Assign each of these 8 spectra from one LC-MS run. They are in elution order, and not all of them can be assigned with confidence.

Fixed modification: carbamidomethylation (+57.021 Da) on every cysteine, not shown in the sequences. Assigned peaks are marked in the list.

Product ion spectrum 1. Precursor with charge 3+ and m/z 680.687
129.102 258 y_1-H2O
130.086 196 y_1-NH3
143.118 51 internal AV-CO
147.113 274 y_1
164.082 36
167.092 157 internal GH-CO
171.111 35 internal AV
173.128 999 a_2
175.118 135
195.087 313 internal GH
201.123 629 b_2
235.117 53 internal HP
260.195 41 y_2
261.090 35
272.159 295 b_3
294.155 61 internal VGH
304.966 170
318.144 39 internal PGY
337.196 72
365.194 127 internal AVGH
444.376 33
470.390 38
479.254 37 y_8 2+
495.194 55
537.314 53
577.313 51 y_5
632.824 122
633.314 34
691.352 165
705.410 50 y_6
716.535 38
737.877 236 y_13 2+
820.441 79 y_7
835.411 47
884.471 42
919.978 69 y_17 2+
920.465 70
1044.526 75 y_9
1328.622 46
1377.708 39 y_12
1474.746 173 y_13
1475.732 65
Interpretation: SLAVGHPGYISHDKETSIK selected as M+1 - very strong, 99%
Backbone bonds with an ion: 11 of 18

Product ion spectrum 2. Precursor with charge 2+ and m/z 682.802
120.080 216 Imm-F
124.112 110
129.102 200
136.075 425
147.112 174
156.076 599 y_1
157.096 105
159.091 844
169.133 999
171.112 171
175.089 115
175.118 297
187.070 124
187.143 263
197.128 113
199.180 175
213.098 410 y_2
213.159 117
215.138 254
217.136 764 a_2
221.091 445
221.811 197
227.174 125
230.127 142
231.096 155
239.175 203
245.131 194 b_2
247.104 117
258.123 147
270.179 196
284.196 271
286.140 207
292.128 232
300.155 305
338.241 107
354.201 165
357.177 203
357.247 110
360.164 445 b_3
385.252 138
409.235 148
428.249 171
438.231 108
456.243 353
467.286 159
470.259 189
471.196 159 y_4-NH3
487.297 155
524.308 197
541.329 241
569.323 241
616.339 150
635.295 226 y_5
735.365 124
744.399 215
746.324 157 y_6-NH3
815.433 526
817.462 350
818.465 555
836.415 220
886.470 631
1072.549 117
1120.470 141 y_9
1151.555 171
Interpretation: LMDNQQFQFGH - very strong, 99%
Backbone bonds with an ion: 5 of 10

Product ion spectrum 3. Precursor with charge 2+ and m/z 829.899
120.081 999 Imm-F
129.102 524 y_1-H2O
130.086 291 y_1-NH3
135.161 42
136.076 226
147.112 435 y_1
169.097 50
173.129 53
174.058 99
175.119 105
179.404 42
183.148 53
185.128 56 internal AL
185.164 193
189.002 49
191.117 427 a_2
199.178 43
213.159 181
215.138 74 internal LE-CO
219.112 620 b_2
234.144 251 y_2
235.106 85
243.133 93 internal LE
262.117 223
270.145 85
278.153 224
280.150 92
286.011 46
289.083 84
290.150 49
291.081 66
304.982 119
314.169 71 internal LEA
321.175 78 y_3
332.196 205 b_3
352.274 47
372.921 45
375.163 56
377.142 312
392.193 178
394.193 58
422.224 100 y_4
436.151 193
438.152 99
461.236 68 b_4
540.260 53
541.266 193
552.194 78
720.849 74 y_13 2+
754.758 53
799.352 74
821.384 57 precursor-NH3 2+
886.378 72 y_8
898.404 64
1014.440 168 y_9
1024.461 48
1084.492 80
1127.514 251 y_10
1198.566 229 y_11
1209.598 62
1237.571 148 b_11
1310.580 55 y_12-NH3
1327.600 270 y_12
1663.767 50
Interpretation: AFLEALQNQAETSSK with a sodium ion in place of a proton (+21.982 Da); the site is not settled - strong, 90%

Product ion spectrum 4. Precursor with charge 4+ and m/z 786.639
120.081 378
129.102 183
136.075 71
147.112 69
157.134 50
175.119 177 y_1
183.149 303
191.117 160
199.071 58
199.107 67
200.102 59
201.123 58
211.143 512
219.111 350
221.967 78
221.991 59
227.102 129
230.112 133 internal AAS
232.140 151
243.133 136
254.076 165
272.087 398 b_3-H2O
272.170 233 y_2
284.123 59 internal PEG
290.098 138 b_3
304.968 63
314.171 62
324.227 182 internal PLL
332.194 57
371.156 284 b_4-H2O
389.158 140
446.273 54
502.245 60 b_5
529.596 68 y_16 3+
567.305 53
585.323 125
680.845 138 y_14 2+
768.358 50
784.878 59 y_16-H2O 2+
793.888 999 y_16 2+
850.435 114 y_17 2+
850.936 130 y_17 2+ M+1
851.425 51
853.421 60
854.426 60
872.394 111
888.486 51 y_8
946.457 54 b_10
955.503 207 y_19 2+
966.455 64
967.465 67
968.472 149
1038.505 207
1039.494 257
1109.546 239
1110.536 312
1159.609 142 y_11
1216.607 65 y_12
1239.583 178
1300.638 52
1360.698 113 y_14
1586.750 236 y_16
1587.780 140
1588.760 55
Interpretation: DSSVLSSAQAASEPLLPEGSGPSSSQTATKPR selected as M+1 - strong, 90%
Backbone bonds with an ion: 12 of 31

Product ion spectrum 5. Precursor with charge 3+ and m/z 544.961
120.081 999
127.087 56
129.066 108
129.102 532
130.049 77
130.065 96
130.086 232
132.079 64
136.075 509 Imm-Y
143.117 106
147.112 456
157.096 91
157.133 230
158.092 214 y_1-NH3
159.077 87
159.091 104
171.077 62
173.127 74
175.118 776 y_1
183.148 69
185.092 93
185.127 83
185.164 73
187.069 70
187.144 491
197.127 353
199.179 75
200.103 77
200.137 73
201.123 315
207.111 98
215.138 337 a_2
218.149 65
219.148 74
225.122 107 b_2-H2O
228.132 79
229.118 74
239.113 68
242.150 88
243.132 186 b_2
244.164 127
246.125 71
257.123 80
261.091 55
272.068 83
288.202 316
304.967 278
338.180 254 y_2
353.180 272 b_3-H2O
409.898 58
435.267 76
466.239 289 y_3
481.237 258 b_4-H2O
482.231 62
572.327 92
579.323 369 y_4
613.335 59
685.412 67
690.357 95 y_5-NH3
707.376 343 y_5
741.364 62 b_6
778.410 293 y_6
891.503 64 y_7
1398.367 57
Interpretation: ELQQLELAQIQYR selected as M+1 - very strong, 99%
Backbone bonds with an ion: 8 of 12

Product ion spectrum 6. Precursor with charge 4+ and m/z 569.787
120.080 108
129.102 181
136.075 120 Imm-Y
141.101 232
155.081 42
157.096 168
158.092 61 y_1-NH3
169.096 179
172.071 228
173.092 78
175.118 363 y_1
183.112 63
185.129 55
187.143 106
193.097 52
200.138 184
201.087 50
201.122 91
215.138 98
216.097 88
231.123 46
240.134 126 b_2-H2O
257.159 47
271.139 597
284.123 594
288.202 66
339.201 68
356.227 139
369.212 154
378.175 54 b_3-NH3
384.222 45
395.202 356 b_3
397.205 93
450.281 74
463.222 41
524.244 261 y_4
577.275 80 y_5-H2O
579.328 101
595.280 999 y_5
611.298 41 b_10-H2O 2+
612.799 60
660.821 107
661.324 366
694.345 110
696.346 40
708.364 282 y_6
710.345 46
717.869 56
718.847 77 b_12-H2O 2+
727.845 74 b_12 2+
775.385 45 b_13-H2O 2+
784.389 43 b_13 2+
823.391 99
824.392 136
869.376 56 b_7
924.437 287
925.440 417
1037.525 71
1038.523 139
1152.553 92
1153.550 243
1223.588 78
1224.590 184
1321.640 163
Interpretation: EKHDMLDKEISQLIAEGYR selected as M+1 - strong, 90%
Backbone bonds with an ion: 7 of 18

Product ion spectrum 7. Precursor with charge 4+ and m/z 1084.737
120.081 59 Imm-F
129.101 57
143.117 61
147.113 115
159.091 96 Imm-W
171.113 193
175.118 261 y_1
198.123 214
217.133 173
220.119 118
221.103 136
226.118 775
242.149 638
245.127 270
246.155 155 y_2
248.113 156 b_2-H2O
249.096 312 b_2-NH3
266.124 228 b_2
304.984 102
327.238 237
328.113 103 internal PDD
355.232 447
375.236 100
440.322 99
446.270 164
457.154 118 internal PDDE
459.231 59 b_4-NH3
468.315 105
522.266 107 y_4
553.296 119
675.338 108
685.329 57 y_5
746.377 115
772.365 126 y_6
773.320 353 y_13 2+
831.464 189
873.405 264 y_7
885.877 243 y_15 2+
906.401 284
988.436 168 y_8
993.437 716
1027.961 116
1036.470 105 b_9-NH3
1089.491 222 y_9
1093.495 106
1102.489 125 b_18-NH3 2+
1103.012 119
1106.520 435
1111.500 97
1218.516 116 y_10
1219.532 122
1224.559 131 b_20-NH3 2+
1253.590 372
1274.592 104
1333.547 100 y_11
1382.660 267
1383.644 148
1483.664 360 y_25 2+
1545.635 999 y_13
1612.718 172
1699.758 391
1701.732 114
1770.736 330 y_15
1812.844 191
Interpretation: QHPLFSEVDWENLQHQTMPFVPQPDDETDTSYFEAR selected as M+2 - moderate, 75%; QHPLFSEVDWEN[Deamidated]LQHQTMPFVPQPDDETDTSYFEAR selected as M+1 - very weak, 10%
A deamidated peptide is hard to tell from a heavier isotope of the unmodified one.

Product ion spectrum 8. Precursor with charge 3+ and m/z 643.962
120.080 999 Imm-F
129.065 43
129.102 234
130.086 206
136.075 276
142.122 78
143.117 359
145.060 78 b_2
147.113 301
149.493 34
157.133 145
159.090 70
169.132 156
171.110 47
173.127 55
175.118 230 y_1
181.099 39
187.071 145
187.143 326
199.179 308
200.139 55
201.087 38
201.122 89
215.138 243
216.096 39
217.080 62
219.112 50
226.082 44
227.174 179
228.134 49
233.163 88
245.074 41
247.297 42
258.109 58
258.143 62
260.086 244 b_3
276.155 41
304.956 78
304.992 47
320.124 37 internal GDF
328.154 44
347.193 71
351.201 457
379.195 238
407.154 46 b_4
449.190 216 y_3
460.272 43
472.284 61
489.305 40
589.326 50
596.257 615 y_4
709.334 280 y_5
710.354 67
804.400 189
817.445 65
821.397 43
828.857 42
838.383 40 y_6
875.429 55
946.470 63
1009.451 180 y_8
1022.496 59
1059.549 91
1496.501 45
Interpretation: SGDFLGETIGNELFNCR selected as M+1 - very strong, 99%
Backbone bonds with an ion: 9 of 16

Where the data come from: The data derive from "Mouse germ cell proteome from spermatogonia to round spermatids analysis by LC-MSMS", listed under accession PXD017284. The sample was prepared from Mus musculus. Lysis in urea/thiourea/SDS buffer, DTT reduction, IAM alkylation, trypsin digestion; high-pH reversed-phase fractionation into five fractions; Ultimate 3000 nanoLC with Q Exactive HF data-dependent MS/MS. Experimental condition: material: male germ cells; fraction: fraction 2. Protein cleavage by trypsin. MS instrument: Q Exactive HF | fragmentation: HCD.